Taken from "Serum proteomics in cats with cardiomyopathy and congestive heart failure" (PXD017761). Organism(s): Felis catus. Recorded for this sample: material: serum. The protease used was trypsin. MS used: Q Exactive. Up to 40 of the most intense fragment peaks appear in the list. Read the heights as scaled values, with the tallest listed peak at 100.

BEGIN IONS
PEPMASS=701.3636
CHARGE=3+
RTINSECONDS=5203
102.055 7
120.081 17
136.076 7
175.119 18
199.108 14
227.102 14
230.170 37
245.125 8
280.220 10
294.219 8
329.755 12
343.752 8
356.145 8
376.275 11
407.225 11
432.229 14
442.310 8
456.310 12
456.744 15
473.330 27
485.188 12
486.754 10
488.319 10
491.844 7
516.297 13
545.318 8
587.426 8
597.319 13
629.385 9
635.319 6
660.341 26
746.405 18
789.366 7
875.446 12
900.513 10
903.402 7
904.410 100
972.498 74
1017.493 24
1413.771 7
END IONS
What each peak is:
y1+	175.119
y4+	488.319
y6+	746.405
y7+	875.446
y8+	972.498
y8++	486.754
b2+	432.229
b3+	545.318
b4+	660.341
b6+	904.410
b7+	1017.493
y2-NH3+	245.125
int PE-CO	199.108
int PE	227.102
int PEE	356.145
int PEEE	485.188
imm E	102.055
cleaved tag	230.170
Peptide call: [TMT6plex]-SDLDEDIIPEEEIISR
P(correct): 99%
Precursor mass error: +2.9 ppm | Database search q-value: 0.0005 | Protein: Complement C3 (C3, A0ABI8ASK7) | Position in protein: 750-765 | Precursor neutral mass: 2101.069 Da | Stretches of unproven order: S1-D2, E5-D6, I13-S15